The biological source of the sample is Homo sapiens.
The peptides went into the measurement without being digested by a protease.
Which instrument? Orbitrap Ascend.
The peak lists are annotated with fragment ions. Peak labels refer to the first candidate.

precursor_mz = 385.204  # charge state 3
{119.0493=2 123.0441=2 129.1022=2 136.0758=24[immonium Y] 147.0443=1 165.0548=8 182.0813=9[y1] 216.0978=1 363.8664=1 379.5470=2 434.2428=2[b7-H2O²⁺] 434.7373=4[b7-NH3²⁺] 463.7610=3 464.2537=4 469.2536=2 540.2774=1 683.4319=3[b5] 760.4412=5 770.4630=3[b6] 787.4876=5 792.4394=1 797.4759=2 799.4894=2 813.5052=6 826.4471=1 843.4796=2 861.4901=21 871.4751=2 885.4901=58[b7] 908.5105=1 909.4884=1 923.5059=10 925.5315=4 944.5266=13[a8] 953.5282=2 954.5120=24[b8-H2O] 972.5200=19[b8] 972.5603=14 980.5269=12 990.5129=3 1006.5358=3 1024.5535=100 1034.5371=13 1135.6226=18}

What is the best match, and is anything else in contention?
RKRLESDSY [confident]

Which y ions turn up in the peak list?
y1.

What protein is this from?
Ral GTPase-activating protein subunit beta (RALGAPB, Q86X10), residues 1444 to 1452.

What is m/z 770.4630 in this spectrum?
m/z: 770.4630 | Ion: b6 | Description: the first 6 residues (RKRLES), charge 1+